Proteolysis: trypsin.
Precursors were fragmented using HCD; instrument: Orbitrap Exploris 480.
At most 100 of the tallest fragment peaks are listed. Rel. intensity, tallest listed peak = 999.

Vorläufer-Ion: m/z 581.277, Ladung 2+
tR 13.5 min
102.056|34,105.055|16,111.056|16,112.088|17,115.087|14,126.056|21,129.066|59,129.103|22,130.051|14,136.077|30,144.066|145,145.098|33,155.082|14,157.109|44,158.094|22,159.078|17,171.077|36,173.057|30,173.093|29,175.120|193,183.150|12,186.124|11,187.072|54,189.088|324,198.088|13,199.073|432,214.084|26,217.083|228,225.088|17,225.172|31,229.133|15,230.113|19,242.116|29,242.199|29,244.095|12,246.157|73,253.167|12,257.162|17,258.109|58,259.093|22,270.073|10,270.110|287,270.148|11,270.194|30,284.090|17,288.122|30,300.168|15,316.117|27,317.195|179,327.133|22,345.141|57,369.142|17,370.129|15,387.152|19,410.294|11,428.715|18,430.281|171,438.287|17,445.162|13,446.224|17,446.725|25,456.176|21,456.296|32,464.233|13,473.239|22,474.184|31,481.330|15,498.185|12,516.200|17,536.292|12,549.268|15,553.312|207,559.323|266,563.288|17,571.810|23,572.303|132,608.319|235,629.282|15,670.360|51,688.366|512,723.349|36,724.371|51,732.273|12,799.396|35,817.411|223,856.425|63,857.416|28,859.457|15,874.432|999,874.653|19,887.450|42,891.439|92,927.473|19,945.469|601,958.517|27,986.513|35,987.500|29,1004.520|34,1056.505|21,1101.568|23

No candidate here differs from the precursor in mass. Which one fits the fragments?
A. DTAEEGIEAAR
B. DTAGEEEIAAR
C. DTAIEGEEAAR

Candidate B: DTAGEEEIAAR. Looking at matched b and y ions, we get 9 for A, 15 for B and 8 for C.

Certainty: very strong
Marked peaks:
102.056: imm(E)
112.088: imm(R-NH3)
129.066: internal AG
145.098: internal TA-CO
155.082: internal TA-H2O
157.109: y1-H2O
158.094: y1-NH3
159.078: internal GE-CO
173.093: internal TA
175.120: y1
187.072: internal GE
189.088: a2
199.073: b2-H2O
217.083: b2
229.133: y2-NH3
230.113: internal TAG
246.157: y2
258.109: internal AGE
259.093: internal EE
270.110: b3-H2O
288.122: b3
300.168: y3-NH3
316.117: internal GEE
317.195: y3
327.133: b4-H2O
345.141: b4
387.152: internal AGEE
428.715: y8-H2O^2
430.281: y4
445.162: internal GEEE
456.176: b5-H2O
464.233: y9-H2O^2
473.239: y9^2
474.184: b5
559.323: y5
670.360: y6-H2O
688.366: y6
732.273: b7
799.396: y7-H2O
817.411: y7
856.425: y8-H2O
874.432: y8
945.469: y9